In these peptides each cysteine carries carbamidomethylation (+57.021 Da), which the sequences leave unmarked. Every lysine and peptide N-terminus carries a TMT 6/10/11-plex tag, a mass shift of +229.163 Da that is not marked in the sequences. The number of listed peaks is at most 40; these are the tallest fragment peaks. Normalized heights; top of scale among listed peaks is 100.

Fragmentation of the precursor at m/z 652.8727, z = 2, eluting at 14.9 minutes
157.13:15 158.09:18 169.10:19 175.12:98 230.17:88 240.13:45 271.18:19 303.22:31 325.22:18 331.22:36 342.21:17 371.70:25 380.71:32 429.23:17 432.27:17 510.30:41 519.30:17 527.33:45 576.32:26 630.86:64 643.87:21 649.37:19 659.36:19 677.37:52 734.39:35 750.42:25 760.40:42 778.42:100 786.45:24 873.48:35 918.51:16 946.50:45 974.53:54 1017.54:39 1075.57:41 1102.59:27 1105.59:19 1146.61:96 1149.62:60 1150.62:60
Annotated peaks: 175.12 y(1), 527.33 y(5), 786.45 y(8), 873.48 y(9), 974.53 y(10), 331.22 b(1), 432.27 b(2), 519.30 b(3), 576.32 b(4), 677.37 b(5), 778.42 b(6), 946.50 b(8), 1017.54 b(9), 158.09 y(1)-NH3, 271.18 y(2)-NH3, 342.21 y(3)-NH3, 510.30 y(5)-NH3, 659.36 b(5)-H2O, 760.40 b(6)-H2O, 303.22 a(1), 649.37 a(5), 750.42 a(6), 918.51 a(8), 643.87 precursor-H2O++, 169.10 int. PA, 240.13 int. PAA, 230.17 cleaved tag
Top candidate: TTSGTTPAAIR
P(correct): 99%
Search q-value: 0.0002
Observed mass: 1303.731 Da

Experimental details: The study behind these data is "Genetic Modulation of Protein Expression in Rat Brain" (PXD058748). Organism: Rattus norvegicus. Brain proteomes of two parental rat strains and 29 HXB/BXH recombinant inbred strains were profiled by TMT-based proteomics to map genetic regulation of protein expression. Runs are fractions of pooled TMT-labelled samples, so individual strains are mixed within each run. Sample conditions: material: whole brain. Digestion protease: trypsin. Run on Orbitrap Fusion, fragmented with HCD.